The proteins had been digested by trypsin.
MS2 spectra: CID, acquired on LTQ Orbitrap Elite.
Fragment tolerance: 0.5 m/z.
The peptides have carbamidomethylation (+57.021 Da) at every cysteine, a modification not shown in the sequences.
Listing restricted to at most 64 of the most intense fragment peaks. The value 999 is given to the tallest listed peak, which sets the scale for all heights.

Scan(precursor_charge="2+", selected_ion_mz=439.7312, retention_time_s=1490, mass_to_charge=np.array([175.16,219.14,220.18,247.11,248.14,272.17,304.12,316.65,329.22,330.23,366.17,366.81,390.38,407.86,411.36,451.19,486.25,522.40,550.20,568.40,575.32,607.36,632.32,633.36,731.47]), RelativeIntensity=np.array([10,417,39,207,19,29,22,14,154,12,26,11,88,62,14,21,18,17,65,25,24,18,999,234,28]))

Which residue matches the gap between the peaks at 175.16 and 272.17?
Spacing 97.01 -> proline (P), residue mass 97.05.

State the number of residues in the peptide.
The peptide has 8 residues.

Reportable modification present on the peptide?
Yes, it has oxidation on M4.

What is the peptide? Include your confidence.
FVGM(+15.99)VGPR (confident, 99%)

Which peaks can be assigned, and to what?
175.16 = y1+, 219.14 = a2+, 247.11 = b2+, 272.17 = y2+, 304.12 = b3+, 329.22 = y3+, 366.17 = y7++, 451.19 = b4+, 550.20 = b5+, 575.32 = y5+, 607.36 = b6+, 632.32 = y6+, 633.36 = y6+ isotope, 731.47 = y7+

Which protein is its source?
Outer membrane protein beta-barrel domain-containing protein (MXAN_5686, Q1D0J9, Myxococcus xanthus), residues 105 to 112.

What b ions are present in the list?
b2, b3, b4, b5 and b6.

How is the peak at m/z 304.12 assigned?
m/z 304.12 is due to b3+, that is, the first 3 residues (FVG), charge 1+.